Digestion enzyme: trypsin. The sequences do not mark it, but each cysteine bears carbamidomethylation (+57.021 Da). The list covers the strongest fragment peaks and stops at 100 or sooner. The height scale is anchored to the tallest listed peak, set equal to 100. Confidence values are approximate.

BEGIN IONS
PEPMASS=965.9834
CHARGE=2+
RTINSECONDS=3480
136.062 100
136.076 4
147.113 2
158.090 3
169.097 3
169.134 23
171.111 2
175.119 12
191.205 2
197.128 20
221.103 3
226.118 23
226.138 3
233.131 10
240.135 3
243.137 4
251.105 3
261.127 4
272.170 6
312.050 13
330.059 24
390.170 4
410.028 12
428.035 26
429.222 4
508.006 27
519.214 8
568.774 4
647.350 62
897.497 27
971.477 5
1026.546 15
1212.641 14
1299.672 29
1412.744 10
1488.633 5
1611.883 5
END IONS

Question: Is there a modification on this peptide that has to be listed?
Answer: Yes, specifically oxidation on M1.

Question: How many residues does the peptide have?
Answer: A total of 16 residues.

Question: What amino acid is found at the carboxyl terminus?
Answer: R = arginine.

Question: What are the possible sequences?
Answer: M[Oxidation]LEEISSVEHIPEFVR (almost certain)

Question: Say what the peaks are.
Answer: y1-NH3 = 158.090; y1 = 175.119; b2-CH4SO = 197.128; a2 = 233.131; b2 = 261.127; b3 = 390.170; b4 = 519.214; y5 = 647.350; y7 = 897.497; y8 = 1026.546; y10 = 1212.641; y11 = 1299.672; y12 = 1412.744

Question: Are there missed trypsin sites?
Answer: It has none.